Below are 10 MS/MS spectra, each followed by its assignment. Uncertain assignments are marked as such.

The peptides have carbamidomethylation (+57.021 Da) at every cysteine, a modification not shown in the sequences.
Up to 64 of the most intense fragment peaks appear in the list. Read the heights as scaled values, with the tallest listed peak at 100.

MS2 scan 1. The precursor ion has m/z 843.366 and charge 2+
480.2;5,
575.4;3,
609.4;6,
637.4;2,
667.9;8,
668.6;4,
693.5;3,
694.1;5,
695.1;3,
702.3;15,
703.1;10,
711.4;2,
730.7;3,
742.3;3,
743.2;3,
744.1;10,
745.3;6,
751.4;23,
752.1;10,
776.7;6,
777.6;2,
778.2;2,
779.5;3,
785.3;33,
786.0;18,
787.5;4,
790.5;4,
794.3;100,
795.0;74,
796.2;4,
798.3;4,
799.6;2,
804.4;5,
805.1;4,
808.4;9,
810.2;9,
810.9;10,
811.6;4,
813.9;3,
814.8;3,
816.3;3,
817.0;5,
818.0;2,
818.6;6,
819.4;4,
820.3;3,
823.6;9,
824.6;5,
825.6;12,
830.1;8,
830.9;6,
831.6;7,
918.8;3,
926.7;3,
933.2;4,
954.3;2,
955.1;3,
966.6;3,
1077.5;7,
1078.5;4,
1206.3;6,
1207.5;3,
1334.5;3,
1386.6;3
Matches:
* SPS[Phospho]KEPHFTDFEGK	0.55
* S[Phospho]PSKEPHFTDFEGK	0.40
Measured neutral mass: 1684.717 Da
Fragment assignments for the first candidate: {"y9": 1077.5, "y11": 1334.5, "y11²⁺": 667.9, "y12²⁺": 751.4, "b5": 609.4, "y12-H3PO4²⁺": 702.3, "precursor-H3PO4²⁺": 794.3, "y9 13C": 1078.5}

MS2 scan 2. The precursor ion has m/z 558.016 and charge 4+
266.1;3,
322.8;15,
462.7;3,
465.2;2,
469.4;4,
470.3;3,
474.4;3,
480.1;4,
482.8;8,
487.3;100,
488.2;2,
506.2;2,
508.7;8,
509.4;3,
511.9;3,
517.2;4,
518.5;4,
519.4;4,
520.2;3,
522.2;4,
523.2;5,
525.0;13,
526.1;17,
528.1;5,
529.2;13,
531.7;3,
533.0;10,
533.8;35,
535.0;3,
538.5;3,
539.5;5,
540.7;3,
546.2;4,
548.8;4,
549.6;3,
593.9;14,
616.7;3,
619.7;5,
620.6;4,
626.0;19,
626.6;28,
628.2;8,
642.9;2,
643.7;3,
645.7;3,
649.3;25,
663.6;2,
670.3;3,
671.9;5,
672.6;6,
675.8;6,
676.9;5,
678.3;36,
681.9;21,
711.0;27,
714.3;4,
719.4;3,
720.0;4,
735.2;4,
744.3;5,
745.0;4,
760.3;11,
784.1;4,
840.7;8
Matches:
* VSS[Phospho]PVLETVQQRT[Phospho]PSRER	0.55
* VS[Phospho]SPVLETVQQRT[Phospho]PSRER	0.20
* VSS[Phospho]PVLETVQQRTPS[Phospho]RER	0.10
* other	0.15
Measured neutral mass: 2228.035 Da
Fragment assignments for the first candidate: {"y5²⁺": 322.8, "y14³⁺": 593.9, "y15³⁺": 626.0, "y16³⁺": 681.9, "y17-H3PO4³⁺": 678.3, "b13-H3PO4²⁺": 744.3, "precursor-H3PO4⁴⁺": 533.8}

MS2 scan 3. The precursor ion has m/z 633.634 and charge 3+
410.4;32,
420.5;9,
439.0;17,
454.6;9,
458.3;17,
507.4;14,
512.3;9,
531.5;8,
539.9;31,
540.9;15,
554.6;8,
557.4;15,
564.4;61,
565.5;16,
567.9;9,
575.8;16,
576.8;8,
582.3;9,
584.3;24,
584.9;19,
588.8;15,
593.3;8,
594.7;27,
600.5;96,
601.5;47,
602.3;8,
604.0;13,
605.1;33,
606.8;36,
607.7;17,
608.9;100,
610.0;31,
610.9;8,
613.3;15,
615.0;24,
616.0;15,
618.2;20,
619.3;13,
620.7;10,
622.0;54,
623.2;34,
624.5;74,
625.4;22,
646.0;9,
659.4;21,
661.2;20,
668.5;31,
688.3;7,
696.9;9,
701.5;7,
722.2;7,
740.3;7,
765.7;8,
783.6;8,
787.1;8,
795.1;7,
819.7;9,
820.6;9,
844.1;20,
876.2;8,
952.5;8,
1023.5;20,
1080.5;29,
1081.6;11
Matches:
* LVS[Phospho]SKEDLAGPSAGSSSAR	0.55
* LVSS[Phospho]KEDLAGPSAGSSSAR	0.40
Measured neutral mass: 1897.880 Da
Fragment assignments for the first candidate: {"y6": 564.4, "y8": 722.2, "y9²⁺": 410.4, "y10²⁺": 439.0, "y17²⁺": 844.1, "b8": 952.5, "b9": 1023.5, "b9²⁺": 512.3, "b10": 1080.5, "b13²⁺": 668.5, "b14²⁺": 696.9, "b15²⁺": 740.3, "y17-H3PO4²⁺": 795.1, "b7²⁺ or y4": 420.5, "y5 or y16³⁺": 507.4, "y6 13C": 565.5, "b10 13C": 1081.6}

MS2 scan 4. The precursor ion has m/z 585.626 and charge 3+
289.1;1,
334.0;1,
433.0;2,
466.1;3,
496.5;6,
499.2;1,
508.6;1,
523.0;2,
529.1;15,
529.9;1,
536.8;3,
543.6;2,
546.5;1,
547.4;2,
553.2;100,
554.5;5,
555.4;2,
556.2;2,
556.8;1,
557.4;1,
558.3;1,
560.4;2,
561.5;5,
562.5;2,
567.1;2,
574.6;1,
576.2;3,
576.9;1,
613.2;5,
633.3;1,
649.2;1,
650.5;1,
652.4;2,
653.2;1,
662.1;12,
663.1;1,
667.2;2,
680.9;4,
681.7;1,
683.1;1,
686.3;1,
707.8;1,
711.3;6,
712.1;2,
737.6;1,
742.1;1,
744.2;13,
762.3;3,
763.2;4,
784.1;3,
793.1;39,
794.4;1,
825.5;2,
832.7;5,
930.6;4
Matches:
* AVYVGVHVPFSKES[Phospho]R	0.55
* AVYVGVHVPFS[Phospho]KESR	0.45
Measured neutral mass: 1753.856 Da
Fragment assignments for the first candidate: {"y7": 930.6, "y11²⁺": 662.1, "y12²⁺": 711.3, "y13²⁺": 793.1, "y13³⁺": 529.1, "y11-H3PO4²⁺": 613.2, "y13-H3PO4²⁺": 744.2, "precursor-H3PO4³⁺": 553.2}

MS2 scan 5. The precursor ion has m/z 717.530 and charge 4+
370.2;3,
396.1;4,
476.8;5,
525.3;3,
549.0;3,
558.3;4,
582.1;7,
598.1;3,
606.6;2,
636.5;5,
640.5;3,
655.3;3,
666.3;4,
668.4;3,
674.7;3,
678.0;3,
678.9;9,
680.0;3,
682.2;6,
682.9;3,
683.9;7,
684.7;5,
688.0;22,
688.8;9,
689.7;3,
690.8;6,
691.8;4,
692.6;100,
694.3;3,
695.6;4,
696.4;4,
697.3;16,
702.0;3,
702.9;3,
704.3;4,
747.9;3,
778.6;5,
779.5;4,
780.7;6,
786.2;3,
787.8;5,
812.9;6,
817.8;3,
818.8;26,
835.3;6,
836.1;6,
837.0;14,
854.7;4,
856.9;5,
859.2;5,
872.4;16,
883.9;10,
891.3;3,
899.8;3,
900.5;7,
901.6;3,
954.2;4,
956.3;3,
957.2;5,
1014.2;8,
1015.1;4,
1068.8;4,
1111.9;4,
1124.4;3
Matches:
* EGINPGYDDYADSDEDQHDAY[Phospho]LER	0.50
* EGINPGYDDYADS[Phospho]DEDQHDAYLER	0.40
Measured neutral mass: 2866.091 Da
Fragment assignments for the first candidate: {"y13²⁺": 837.0, "y14²⁺": 872.4, "y20³⁺": 818.8, "b10": 1124.4}

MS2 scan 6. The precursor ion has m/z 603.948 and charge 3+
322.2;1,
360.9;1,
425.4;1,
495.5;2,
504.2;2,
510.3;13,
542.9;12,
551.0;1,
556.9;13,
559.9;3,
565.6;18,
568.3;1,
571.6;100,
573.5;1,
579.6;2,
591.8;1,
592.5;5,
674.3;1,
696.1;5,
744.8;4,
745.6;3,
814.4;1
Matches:
* ALHGAQTS[Phospho]DEERFLR	0.60
* ALHGAQT[Phospho]SDEERFLR	0.30
Measured neutral mass: 1808.822 Da
Fragment assignments for the first candidate: {"y12²⁺": 744.8, "y13³⁺": 542.9, "y12-H3PO4²⁺": 696.1, "y13-H3PO4³⁺": 510.3, "precursor-H3PO4³⁺": 571.6}

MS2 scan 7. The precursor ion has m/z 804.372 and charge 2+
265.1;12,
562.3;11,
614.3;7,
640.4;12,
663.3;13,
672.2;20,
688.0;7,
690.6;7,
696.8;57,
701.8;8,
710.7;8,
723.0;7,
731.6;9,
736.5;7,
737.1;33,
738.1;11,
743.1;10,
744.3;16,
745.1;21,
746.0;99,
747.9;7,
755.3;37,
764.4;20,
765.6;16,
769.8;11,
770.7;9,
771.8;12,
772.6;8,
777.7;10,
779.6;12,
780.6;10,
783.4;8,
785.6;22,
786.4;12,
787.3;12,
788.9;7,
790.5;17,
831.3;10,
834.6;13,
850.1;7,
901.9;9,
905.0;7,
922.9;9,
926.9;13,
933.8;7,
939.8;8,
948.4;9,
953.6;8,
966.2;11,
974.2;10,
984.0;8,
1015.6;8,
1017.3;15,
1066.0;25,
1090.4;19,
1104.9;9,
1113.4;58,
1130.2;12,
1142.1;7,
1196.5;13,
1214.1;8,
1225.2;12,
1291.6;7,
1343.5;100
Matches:
* RLISS[Phospho]VDDFTEFV	0.55
* RLIS[Phospho]SVDDFTEFV	0.45
Measured neutral mass: 1606.729 Da
Fragment assignments for the first candidate: {"y2": 265.1, "y10": 1225.2, "b6": 736.5, "b8": 966.2, "b9": 1113.4, "b11": 1343.5, "b12²⁺": 746.0, "b8-H2O": 948.4, "b9-H3PO4": 1015.6, "b10-H2O": 1196.5, "b12-H3PO4²⁺": 696.8, "precursor-H3PO4²⁺": 755.3}

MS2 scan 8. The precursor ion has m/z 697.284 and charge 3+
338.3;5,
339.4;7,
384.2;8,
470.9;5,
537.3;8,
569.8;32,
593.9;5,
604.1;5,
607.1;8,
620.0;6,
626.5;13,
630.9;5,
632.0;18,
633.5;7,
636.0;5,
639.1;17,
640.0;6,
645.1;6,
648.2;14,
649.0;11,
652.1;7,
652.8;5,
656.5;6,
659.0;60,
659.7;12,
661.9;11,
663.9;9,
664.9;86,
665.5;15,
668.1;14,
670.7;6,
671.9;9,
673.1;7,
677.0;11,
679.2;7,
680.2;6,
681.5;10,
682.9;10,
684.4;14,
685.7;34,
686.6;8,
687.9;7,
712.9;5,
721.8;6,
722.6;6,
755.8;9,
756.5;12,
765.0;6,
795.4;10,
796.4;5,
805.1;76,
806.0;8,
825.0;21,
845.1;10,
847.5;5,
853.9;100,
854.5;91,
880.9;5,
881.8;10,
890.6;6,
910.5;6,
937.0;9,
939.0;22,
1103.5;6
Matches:
* VNGLPS[Phospho]PTHSAHCS[Phospho]FYR	0.65
* VNGLPS[Phospho]PTHS[Phospho]AHCSFYR	0.15
* other	0.20
Measured neutral mass: 2088.830 Da
Fragment assignments for the first candidate: {"y2": 338.3, "y11²⁺": 721.8, "y13²⁺": 853.9, "y13³⁺": 569.8, "y14²⁺": 910.5, "y15²⁺": 939.0, "y15³⁺": 626.5, "b4": 384.2, "b6": 648.2, "y12-H3PO4²⁺": 756.5, "b13-H3PO4²⁺": 670.7, "y13-H3PO4²⁺ or y12²⁺": 805.1, "precursor-H3PO4³⁺": 664.9}

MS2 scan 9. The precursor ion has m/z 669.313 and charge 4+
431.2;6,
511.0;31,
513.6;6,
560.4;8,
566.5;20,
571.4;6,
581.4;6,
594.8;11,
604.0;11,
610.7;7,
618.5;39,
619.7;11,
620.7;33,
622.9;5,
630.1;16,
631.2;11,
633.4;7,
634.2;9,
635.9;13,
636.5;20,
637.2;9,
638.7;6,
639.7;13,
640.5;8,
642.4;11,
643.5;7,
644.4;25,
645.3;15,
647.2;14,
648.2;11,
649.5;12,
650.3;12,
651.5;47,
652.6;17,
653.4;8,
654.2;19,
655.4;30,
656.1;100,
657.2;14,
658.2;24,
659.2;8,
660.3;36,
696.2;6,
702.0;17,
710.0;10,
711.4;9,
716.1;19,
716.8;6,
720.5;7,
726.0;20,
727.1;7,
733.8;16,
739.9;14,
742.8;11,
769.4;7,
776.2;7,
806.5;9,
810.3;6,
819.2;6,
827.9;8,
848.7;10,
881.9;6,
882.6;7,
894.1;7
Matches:
* EGASLLSHSPGTSSQSQPCS[Phospho]PKPVR	0.80
* other	0.20
Measured neutral mass: 2673.223 Da
Fragment assignments: {"y8²⁺": 511.0, "y10²⁺": 618.5, "y12²⁺": 726.0, "y13²⁺": 769.4, "y15²⁺": 848.7, "b6": 571.4, "b7": 658.2, "b9": 882.6, "b14²⁺": 656.1, "b17²⁺": 827.9, "y11-H3PO4²⁺": 633.4, "b7 13C": 659.2}

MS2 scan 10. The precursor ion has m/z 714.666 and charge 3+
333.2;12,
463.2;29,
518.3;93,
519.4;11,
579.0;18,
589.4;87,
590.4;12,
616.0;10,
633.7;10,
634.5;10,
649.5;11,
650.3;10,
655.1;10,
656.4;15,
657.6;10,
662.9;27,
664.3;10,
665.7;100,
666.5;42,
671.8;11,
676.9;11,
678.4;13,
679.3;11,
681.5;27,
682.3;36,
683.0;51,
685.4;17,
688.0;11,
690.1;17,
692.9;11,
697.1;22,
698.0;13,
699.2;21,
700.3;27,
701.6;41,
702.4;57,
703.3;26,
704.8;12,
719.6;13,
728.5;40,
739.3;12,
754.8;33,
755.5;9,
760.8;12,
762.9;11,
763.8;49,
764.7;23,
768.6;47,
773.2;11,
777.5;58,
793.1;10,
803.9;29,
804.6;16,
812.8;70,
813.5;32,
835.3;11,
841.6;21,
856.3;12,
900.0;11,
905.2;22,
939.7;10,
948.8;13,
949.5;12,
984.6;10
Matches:
* SRTS[Phospho]VQTEDDQLIAGQSAR	0.45
* S[Phospho]RTSVQTEDDQLIAGQSAR	0.35
* SRT[Phospho]SVQTEDDQLIAGQSAR	0.15
* SRTSVQT[Phospho]EDDQLIAGQSAR	0.05
Measured neutral mass: 2140.976 Da
Fragment assignments for the first candidate: {"y3": 333.2, "y5": 518.3, "y6": 589.4, "y7": 702.4, "b6": 739.3, "b11²⁺": 664.3, "b13²⁺": 777.5, "b14²⁺": 812.8, "b15²⁺": 841.6, "b18²⁺": 984.6, "b13-H3PO4²⁺": 728.5, "b13-H2O²⁺": 768.6, "b14-H3PO4²⁺": 763.8, "precursor-H3PO4³⁺": 682.3, "y5 13C": 519.4, "y6 13C": 590.4, "y7 13C": 703.3}

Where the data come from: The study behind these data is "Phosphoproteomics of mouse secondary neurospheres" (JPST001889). Sample origin: Mus musculus. Proteins extracted from secondary neurospheres, digested, phosphopeptides enriched by HAMMOC (hydroxy acid-modified metal oxide chromatography), label-free nanoLC-MS/MS on LTQ Orbitrap, Mascot search, phosphopeptide peak areas clustered. Digestion of the proteins employed trypsin. Analysis was carried out on LTQ Orbitrap. Fragment m/z values are accurate only to about 0.5.